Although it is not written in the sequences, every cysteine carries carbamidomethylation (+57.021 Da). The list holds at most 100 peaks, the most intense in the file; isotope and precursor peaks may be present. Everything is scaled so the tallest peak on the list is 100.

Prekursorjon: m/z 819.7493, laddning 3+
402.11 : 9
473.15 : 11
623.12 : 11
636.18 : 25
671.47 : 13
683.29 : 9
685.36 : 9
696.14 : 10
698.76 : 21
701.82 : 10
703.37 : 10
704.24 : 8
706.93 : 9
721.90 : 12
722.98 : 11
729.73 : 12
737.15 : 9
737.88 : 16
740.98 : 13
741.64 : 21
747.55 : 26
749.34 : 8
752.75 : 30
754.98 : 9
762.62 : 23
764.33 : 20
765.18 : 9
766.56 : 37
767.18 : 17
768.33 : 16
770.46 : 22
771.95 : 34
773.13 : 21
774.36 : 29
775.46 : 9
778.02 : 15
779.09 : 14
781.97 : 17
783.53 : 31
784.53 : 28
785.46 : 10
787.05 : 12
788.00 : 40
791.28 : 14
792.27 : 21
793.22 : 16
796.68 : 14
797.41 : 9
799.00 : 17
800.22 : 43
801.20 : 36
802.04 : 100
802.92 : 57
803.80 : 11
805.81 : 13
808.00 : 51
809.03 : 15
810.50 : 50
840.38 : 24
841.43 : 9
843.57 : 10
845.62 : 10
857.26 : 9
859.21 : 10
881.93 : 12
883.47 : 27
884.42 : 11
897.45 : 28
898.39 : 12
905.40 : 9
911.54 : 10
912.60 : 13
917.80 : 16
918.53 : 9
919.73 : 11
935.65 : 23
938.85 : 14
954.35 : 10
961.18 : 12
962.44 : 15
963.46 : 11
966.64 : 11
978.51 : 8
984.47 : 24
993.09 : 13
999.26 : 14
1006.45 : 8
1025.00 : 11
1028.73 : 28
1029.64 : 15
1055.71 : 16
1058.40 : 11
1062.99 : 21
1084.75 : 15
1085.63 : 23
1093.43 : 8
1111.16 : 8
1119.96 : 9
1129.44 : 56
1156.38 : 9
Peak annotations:
y13++: 701.82
b7: 770.46
b15-H2O++: 771.95
y6: 783.53
y15++: 788.00
y7: 840.38
y7 iso1: 841.43
b8: 883.47
b8 iso1: 884.42
y8: 897.45
y8 iso1: 898.39
b18++: 911.54
b9: 984.47
b19++: 993.09
y21++: 1129.44
Ranked matches:
#1 ISPDPIFLTAESSTTGGFYAINR | 0.99
Mods: none | Precursor mass error: +1.5 ppm | Explained intensity: 19% | Backbone bonds with an ion: 10 of 22 | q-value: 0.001 | Order taken from the database: I1-S2, P3-F7, E11-T15, A20-R23

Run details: The proteins were cleaved with trypsin. The data were collected using CID fragmentation. MS2 resolution: low (0.5 m/z tolerance).